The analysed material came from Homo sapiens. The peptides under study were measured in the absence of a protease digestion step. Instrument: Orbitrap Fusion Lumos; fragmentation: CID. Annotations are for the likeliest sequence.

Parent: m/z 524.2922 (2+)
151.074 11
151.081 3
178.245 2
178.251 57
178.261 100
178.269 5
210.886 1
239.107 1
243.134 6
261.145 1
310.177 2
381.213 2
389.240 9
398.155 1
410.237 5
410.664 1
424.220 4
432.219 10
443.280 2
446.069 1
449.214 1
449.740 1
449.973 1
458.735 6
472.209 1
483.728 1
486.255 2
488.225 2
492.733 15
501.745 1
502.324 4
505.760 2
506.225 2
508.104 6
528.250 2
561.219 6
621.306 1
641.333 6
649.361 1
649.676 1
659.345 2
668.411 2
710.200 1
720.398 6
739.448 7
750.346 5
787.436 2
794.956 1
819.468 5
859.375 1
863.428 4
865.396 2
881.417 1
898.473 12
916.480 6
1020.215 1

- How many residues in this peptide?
  Residues: 9.

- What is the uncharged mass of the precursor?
  1046.570 Da, found by subtracting 1.00728 from the m/z and multiplying the difference by 2.

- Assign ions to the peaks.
  261.15 y2; 389.24 y3; 502.32 y4; 649.36 y5; 720.40 y6; 819.47 y7; 410.24 y7^2+; 659.35 b6; 787.44 b7; 916.48 b8; 243.13 y2-18; 310.18 b3-18; 381.21 b4-18; 528.25 b5-18; 641.33 b6-18; 898.47 b8-18; 449.74 b8-18^2+

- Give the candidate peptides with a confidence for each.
  EVVAM(+15.99)IKEL
Match confidence: 0.99

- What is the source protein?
  NFU1 iron-sulfur cluster scaffold homolog, mitochondrial (NFU1, Q9UMS0), residues 168 to 176.

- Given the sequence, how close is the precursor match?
  The m/z calculates to 524.2914, so the error is +1.6 ppm.

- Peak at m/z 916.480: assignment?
  m/z 916.480 is assigned as b8, that is, the first 8 residues (EVVAMIKE), charge 1+.

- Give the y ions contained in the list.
  y2, y3, y4, y5, y6 and y7.